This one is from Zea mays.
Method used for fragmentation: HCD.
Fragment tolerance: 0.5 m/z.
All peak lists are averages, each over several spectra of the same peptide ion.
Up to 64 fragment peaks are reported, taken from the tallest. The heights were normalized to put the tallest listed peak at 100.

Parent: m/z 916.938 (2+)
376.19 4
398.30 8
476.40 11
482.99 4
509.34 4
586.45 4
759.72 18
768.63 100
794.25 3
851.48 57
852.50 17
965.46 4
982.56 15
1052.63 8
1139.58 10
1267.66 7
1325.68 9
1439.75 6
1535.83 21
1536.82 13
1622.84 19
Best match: LPSPNGESTVSC(cam)QEISK
Assignment confidence: 90%
Share of listed intensity explained: 87% | Residues whose order the peaks leave open: L1-P2, P4-N5, E7-V10, S11-Q13, E14-K17
Fragment assignments: 476.40 [y(4)]; 509.34 [b(5)]; 586.45 [y(5)-H2O]; 759.72 [y(14)-H2O²⁺]; 768.63 [y(14)²⁺]; 851.48 [y(7)]; 852.50 [y(7)+i]; 965.46 [b(10)-NH3]; 982.56 [b(10)]; 1052.63 [b(11)-NH3]; 1267.66 [y(11)]; 1535.83 [y(14)]; 1536.82 [y(14)+i]; 1622.84 [y(15)]